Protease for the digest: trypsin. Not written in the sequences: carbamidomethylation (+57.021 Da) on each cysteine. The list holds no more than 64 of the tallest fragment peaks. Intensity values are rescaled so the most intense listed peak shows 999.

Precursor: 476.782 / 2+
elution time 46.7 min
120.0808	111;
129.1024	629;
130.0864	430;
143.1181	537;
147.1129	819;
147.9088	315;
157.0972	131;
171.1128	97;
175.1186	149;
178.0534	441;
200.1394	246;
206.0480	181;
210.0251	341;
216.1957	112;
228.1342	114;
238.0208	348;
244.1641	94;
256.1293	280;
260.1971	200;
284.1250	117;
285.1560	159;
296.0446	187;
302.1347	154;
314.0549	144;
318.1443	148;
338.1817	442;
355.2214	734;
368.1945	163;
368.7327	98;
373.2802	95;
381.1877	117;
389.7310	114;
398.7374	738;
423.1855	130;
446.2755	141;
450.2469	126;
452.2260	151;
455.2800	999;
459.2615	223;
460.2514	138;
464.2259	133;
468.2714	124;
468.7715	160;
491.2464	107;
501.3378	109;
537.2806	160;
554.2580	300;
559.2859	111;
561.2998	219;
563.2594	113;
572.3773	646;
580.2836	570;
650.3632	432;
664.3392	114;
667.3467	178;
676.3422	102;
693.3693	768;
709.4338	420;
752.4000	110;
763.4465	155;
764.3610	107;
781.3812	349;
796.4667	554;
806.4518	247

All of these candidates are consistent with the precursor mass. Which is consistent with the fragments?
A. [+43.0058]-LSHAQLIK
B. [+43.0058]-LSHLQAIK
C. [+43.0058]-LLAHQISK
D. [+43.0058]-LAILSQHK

A, which is [+43.0058]-LSHAQLIK. The counts of b and y ions that match are 15 for A, 11 for B, 5 for C and 6 for D.

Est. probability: 85%
Assigned peaks: 147.1129: y1, 260.1971: y2, 373.2802: y3, 501.3378: y4, 572.3773: y5, 709.4338: y6, 355.2214: y6^2+, 796.4667: y7, 398.7374: y7^2+, 157.0972: b1, 381.1877: b3, 452.2260: b4, 580.2836: b5, 693.3693: b6, 806.4518: b7, 130.0864: y1-17, 389.7310: y7-18^2+, 563.2594: b5-17, 676.3422: b6-17, 338.1817: b6-18^2+, 129.1024: a1, 468.2714: p-17^2+, 450.2469: int(HAQL)